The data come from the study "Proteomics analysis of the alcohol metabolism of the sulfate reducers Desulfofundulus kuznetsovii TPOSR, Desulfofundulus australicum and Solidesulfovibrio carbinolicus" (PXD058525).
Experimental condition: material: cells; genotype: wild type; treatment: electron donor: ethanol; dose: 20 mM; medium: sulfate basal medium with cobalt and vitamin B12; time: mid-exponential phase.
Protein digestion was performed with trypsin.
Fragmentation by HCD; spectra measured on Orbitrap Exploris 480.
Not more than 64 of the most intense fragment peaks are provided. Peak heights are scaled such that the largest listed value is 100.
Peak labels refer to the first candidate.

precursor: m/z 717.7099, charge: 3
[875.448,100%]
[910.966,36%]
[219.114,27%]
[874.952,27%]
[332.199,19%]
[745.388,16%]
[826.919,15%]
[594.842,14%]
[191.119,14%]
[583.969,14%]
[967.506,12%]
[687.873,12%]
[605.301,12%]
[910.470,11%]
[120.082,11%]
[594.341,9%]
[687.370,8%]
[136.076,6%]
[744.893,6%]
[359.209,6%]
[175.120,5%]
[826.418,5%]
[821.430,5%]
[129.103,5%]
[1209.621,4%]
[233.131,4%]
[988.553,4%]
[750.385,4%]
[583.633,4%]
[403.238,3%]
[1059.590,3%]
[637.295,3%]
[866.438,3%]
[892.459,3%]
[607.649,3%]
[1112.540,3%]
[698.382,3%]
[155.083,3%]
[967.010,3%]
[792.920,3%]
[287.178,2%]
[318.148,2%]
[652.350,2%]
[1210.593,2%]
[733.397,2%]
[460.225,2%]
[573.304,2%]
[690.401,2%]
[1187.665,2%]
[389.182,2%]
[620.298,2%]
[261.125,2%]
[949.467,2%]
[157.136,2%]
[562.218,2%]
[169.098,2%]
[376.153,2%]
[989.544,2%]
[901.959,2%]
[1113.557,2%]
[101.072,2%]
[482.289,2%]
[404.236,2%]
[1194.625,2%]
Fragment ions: 175.120 [y1+ +R] | 1187.665 [y12+] | 594.341 [y12++] | 687.370 [y14++ +AD] | 744.893 [y15++ +D] | 826.418 [y16++ +Y] | 874.952 [y17++ +P] | 910.470 [y18++ +A] | 967.010 [y19++ +I] | 219.114 [b2+ +AF] | 332.199 [b3+ +I] | 403.238 [b4+ +A] | 482.289 [y4-NH3+] | 866.438 [y17-NH3++] | 901.959 [y18-NH3++] | 191.119 [a2+] | 376.153 [internal-PYD] | 562.218 [internal-PYDAD] | 120.082 [Imm-F] | 136.076 [Imm-Y] | 687.873 [y14++ isotope]
Hits:
#1 AFIAPYDADFAAAATGVPARR [fairly confident, 90%]
Backbone bonds with an ion: 8 of 20 | Source protein: Thiosulfate reductase (C3Y92_16355, A0A4P6HN92) | Residues: 253-273